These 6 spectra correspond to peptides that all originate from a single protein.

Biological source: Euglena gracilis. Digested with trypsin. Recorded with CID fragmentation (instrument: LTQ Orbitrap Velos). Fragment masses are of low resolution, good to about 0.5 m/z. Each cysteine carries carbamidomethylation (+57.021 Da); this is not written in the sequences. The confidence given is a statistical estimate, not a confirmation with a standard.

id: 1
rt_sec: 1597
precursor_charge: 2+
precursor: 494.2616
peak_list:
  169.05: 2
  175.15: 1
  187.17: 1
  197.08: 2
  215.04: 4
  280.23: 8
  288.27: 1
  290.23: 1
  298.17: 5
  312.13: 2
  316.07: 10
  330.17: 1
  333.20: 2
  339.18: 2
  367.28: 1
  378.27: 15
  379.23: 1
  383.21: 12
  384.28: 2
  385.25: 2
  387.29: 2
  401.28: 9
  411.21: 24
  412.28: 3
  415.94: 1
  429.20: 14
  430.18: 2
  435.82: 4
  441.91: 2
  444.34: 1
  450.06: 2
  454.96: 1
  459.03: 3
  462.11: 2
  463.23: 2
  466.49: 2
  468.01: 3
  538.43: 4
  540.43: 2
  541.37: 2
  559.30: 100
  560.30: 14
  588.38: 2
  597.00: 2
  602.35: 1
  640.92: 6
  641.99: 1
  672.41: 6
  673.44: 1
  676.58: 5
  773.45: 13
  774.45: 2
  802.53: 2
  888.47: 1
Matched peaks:
mz,ion
333.20,y3 +GTR
462.11,y4 +E
559.30,y5 +P
280.23,y5²⁺
672.41,y6 +L
773.45,y7 +T
387.29,y7²⁺
215.04,b2 +VD
316.07,b3 +T
429.20,b4 +L
378.27,y7-H2O²⁺
298.17,b3-H2O
411.21,b4-H2O
401.28,a4
412.28,b4-H2O M+1
430.18,b4 M+1
560.30,y5 M+1
673.44,y6 M+1
774.45,y7 M+1
Leading candidate: VDTLPEGTR
Estimated confidence: 99%

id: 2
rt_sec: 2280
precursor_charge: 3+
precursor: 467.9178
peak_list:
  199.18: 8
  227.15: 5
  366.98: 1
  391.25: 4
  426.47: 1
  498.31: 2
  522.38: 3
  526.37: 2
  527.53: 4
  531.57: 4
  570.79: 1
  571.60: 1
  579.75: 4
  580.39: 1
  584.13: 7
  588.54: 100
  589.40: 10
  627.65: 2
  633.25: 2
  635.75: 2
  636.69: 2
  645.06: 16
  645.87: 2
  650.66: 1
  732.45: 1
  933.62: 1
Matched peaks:
mz,ion
633.25,y5
531.57,y9²⁺
588.54,y10²⁺ +N
645.06,y11²⁺ +L
227.15,b2 +LL
522.38,y9-H2O²⁺
199.18,a2
Leading candidate: LLNESIVHEYGK
Estimated confidence: 99%

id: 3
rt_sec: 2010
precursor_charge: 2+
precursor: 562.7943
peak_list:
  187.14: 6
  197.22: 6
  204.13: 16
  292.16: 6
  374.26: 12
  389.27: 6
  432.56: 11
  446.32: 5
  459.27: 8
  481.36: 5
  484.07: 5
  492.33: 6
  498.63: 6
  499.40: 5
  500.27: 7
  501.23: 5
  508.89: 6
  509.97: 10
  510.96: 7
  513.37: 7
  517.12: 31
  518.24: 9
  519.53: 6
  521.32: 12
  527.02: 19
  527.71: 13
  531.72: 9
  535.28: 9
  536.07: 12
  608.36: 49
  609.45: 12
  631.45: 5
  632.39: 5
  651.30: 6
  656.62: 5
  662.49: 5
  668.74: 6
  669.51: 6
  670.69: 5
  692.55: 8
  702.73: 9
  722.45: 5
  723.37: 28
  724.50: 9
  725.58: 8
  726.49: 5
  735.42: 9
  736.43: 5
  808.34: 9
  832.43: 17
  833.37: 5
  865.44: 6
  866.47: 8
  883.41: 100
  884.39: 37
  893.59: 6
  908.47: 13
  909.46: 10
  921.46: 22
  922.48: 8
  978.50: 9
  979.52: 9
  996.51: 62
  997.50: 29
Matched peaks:
mz,ion
204.13,y2 +GK
521.32,y5 +FGL
608.36,y6 +S
723.37,y7 +D
883.41,y8 +C
996.51,y9 +I
517.12,b4
808.34,b7 +SFG
921.46,b8 +L
978.50,b9 +G
187.14,y2-NH3
865.44,y8-H2O
866.47,y8-NH3
979.52,y9-NH3
500.27,b4-NH3
374.26,y4 or a3
518.24,b4 M+1
609.45,y6 M+1
724.50,y7 M+1
884.39,y8 M+1
922.48,b8 M+1
997.50,y9 M+1
Leading candidate: KICDSFGLGK
Estimated confidence: 99%

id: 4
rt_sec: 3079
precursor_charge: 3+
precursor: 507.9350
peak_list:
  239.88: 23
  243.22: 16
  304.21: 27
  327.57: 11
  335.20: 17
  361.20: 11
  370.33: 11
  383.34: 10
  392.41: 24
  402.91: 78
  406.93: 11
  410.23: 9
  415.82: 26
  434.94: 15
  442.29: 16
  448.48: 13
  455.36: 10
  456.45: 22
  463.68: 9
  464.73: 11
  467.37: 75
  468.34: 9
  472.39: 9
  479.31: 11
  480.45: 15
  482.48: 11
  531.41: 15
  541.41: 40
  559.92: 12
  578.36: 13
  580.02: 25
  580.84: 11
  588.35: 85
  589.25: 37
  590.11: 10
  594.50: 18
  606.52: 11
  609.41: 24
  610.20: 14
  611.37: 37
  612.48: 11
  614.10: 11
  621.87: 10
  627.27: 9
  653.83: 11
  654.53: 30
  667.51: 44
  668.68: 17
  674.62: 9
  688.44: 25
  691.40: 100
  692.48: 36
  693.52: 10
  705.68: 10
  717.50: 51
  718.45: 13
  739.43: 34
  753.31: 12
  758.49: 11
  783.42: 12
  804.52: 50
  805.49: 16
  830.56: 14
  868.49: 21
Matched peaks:
mz,ion
335.20,y3 +GMK
611.37,y5 +IY
739.43,y6 +Q
370.33,y6²⁺
868.49,y7 +E
434.94,y7²⁺
653.83,y11²⁺
541.41,b5
783.42,b7 +LE
392.41,b7²⁺
456.45,b8²⁺ +Q
594.50,b10²⁺ +IY
688.44,b12²⁺ +GM
410.23,b4-H2O
612.48,y5 M+1
Leading candidate: SKDPLLEQIYGMK
Estimated confidence: 90%

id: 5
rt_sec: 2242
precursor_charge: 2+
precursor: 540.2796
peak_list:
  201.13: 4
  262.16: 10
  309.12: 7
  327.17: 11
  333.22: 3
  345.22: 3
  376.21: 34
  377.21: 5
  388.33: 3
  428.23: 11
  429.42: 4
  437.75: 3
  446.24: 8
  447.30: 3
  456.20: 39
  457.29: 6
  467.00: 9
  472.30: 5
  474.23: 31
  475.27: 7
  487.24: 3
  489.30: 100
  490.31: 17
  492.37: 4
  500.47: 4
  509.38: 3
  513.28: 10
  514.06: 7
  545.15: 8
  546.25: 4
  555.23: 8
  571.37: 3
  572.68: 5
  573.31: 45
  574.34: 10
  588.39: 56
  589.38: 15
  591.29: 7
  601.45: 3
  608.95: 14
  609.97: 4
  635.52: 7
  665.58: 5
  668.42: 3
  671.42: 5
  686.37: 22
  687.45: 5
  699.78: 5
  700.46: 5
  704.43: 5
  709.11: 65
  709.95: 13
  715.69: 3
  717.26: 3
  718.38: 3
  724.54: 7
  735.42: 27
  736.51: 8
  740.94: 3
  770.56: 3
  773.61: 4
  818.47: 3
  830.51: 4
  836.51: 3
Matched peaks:
mz,ion
262.16,y2 +SR
376.21,y3 +N
489.30,y4 +L
588.39,y5 +V
735.42,y6 +F
836.51,y7 +T
345.22,b4
591.29,b6 +FV
704.43,b7 +L
472.30,y4-NH3
571.37,y5-NH3
467.00,y9-H2O²⁺
327.17,b4-H2O
474.23,b5-H2O
573.31,b6-H2O
686.37,b7-H2O
377.21,y3 M+1
475.27,b5-H2O M+1
490.31,y4 M+1
574.34,b6-H2O M+1
589.38,y5 M+1
687.45,b7-H2O M+1
736.51,y6 M+1
Leading candidate: EGGTFVLNSR
Estimated confidence: 99%

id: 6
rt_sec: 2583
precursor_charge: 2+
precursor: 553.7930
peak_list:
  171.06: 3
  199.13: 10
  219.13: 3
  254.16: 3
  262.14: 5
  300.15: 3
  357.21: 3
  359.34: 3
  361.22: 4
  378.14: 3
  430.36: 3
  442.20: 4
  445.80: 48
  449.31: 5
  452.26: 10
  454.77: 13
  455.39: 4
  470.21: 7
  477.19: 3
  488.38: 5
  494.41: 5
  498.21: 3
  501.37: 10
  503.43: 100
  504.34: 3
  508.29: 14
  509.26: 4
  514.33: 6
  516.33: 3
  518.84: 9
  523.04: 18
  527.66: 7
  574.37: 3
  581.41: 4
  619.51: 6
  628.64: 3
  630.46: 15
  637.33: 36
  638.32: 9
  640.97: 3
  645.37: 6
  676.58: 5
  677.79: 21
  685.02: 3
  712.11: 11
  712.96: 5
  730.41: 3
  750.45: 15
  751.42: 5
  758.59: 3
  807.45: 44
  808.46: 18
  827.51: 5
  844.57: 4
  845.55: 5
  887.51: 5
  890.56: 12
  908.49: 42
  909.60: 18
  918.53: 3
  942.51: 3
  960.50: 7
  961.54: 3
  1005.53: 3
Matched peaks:
mz,ion
262.14,y2 +DK
361.22,y3 +V
508.29,y4 +F
637.33,y5 +E
750.45,y6 +I
807.45,y7 +G
908.49,y8 +T
454.77,y8²⁺
1005.53,y9 +P
503.43,y9²⁺
199.13,b2 +TP
300.15,b3 +T
357.21,b4 +G
470.21,b5 +I
845.55,b8 +EFV
960.50,b9 +D
890.56,y8-H2O
445.80,y8-H2O²⁺
452.26,b5-H2O
581.41,b6-H2O
827.51,b8-H2O
942.51,b9-H2O
171.06,a2
509.26,y4 M+1
638.32,y5 M+1
751.42,y6 M+1
808.46,y7 M+1
909.60,y8 M+1
961.54,b9 M+1
Leading candidate: TPTGIEFVDK
Estimated confidence: 99%

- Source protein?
  Pyruvate dehydrogenase [NADP(+)], mitochondrial (PNO, Q94IN5).